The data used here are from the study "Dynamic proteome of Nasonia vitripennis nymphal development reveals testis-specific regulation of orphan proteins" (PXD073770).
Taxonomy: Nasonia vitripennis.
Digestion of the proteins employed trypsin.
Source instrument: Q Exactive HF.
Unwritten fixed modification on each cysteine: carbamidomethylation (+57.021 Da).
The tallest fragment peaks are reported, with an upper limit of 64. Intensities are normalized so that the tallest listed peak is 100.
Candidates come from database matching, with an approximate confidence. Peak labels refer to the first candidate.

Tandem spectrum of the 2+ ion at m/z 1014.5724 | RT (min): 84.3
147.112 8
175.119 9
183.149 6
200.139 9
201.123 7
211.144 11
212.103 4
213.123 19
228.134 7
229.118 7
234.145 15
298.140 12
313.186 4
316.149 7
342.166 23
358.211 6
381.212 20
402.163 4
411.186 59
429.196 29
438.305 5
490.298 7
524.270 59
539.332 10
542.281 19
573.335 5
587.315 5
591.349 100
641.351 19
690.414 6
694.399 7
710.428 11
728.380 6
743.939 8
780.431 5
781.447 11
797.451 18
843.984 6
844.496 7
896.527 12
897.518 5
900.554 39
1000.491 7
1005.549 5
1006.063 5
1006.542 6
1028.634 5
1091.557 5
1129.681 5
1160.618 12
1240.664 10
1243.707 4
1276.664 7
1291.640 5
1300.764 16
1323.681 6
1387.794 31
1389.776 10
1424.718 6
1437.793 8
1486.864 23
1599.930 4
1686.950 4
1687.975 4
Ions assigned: 147.11 is y1 | 234.15 is y2 | 381.21 is y3 | 591.35 is y5 | 690.41 is y6 | 900.55 is y8 | 1028.63 is y9 | 1129.68 is y10 | 1300.76 is y12 | 1387.79 is y13 | 694.40 is y13(2+) | 1486.86 is y14 | 743.94 is y14(2+) | 1599.93 is y15 | 843.98 is y16(2+) | 213.12 is b2 | 342.17 is b3 | 429.20 is b4 | 542.28 is b5 | 641.35 is b6 | 728.38 is b7 | 1000.49 is b10 | 1437.79 is b14 | 573.34 is y5-H2O | 411.19 is b4-H2O | 524.27 is b5-H2O | 1006.06 is precursor-NH3(2+) | 183.15 is internal PL-CO | 201.12 is internal SI | 211.14 is internal PL | 229.12 is internal VE | 298.14 is internal VES-H2O | 316.15 is internal VES | 358.21 is internal PLF | 438.31 is internal KPLV
Ranked matches:
#1 (+42.01)-AVESIVSGNTKPLVPLFSK	secure
Elemental formula: C93H154N22O28
Calculated mass: 2027.1303 Da
Bonds covered: 14 of 18
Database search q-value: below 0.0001
Species: Nasonia vitripennis
Neutral mass: 2027.130 Da
Stretches of unproven order: A1-V2, G8-N9, P12-L13, P15-L16